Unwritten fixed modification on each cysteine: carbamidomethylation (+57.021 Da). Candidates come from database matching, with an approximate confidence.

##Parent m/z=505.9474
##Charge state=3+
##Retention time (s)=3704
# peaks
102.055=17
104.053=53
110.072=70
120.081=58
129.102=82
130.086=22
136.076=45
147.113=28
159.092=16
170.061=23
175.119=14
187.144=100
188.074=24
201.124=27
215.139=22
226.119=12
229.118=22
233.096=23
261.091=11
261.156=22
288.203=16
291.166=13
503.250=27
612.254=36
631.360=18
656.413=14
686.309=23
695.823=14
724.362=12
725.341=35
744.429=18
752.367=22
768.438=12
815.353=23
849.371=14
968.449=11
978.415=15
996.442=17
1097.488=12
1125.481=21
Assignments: 147.113 = y1 +K, 291.166 = y3 +GS, 503.250 = y5 +PD, 744.429 = y7 +IK, 215.139 = b2 +TI, 129.102 = y1-H2O, 130.086 = y1-NH3, 187.144 = a2, 102.055 = immonium E
Best candidate: TIVEETVIKPDGSK, highly likely
Mods: none; Calculated mass: 1514.8192 Da; Precursor mass error: +0.8 ppm; Intensity explained: 31%; Bond coverage: 5 of 13; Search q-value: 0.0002; Measured neutral mass: 1514.820 Da; Order not fixed by the main ion series: T1-I2, V3-V7, I8-K9, P10-D11, G12-S13

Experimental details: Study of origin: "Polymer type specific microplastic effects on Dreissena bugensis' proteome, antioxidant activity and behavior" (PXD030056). Sample species: Dreissena rostriformis bugensis. Cleaved with trypsin. For these measurements the instrument was Q Exactive HF-X.